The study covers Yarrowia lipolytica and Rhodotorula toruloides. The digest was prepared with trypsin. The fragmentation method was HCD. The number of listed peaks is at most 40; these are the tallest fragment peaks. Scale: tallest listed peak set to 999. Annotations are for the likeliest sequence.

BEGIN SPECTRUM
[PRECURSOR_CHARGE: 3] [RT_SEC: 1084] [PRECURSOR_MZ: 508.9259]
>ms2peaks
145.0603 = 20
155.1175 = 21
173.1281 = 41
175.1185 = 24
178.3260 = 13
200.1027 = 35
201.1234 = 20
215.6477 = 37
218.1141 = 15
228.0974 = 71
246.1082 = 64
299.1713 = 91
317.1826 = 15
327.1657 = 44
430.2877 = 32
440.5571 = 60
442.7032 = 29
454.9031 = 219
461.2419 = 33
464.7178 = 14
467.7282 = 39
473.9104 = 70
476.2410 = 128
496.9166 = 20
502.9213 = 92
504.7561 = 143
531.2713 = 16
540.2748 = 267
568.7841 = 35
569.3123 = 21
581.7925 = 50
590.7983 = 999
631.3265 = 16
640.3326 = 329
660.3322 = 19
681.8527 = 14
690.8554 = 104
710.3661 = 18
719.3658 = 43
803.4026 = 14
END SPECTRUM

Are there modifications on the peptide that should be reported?
No, none.

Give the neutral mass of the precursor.
Evaluating 3 × (m/z − 1.00728) gives 1523.756 Da.

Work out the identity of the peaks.
y11(2+) 590.7983; y12(2+) 640.3326; y10(2+) 540.2748; y9(2+) 504.7561; y13(2+) 690.8554; precursor-H2O(3+) 502.9213; b3-H2O 228.0974; b3 246.1082; y11-H2O(2+) 581.7925; b4-H2O 327.1657; y14(2+) 719.3658; int TV-CO 173.1281; y3(2+) 215.6477; y8(2+) 461.2419; y3 430.2877; y1 175.1185; b2 145.0603; int TV 201.1234; y14-H2O(2+) 710.3661; y12-H2O(2+) 631.3265; y10-H2O(2+) 531.2713; a3 218.1141; y7-NH3 803.4026; y13-H2O(2+) 681.8527

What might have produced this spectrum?
SGTVTASTSSTDVRR (confidence 99%)

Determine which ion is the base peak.
You are looking at y11(2+) at m/z 590.7983, which corresponds to the last 11 residues (TASTSSTDVRR), charge 2+.